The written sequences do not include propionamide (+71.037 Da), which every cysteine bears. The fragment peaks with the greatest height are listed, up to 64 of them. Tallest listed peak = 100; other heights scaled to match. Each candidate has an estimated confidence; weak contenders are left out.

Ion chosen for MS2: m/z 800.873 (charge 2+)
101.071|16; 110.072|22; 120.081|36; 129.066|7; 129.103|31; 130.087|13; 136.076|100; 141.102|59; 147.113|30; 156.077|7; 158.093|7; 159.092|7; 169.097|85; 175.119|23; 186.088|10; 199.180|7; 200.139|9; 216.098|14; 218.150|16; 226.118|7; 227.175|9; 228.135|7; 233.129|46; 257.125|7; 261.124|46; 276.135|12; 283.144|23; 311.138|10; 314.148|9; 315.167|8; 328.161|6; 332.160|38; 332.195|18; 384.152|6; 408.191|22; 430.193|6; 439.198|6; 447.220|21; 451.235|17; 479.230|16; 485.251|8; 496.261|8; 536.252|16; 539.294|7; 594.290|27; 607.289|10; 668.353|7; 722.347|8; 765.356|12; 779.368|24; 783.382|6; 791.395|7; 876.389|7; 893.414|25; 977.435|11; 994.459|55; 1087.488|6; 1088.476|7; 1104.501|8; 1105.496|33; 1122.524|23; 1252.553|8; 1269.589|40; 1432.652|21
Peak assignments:
| m/z | ion |
|---|---|
| 147.113 | y1 +K |
| 218.150 | y2 +A |
| 332.195 | y3 +N |
| 447.220 | y4 +D |
| 594.290 | y5 +F |
| 722.347 | y6 +Q |
| 779.368 | y7 +G |
| 893.414 | y8 +N |
| 994.459 | y9 +T |
| 1122.524 | y10 +Q |
| 1269.589 | y11 +F |
| 1432.652 | y12 +Y |
| 765.356 | y13(2+) +P |
| 169.097 | b2 +AP |
| 332.160 | b3 +Y |
| 479.230 | b4 +F |
| 607.289 | b5 +Q |
| 129.103 | y1-H2O |
| 130.087 | y1-NH3 |
| 200.139 | y2-H2O |
| 315.167 | y3-NH3 |
| 430.193 | y4-NH3 |
| 876.389 | y8-NH3 |
| 977.435 | y9-NH3 |
| 1104.501 | y10-H2O |
| 1105.496 | y10-NH3 |
| 1252.553 | y11-NH3 |
| 314.148 | b3-H2O |
| 141.102 | a2 |
| 451.235 | a4 |
| 158.093 | GQ-CO internal |
| 186.088 | GQ internal |
| 216.098 | TN internal |
| 233.129 | PY-CO internal |
| 261.124 | PY internal |
| 276.135 | FQ internal |
| 283.144 | YF-CO internal |
| 311.138 | YF internal |
| 408.191 | PYF internal |
| 439.198 | YFQ internal |
| 536.252 | PYFQ internal |
| 101.071 | immonium Q |
| 120.081 | immonium F |
| 136.076 | immonium Y |
Peptide: APYFQTNGQFDNAK
Posterior probability: 99%
Mods: none; Elemental formula: C72H101N19O23; Intensity explained: 86%; Bond coverage: 13 of 13; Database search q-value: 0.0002; Neutral mass: 1599.731 Da

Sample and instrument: enzyme=trypsin. The mass spectrometer was Q Exactive.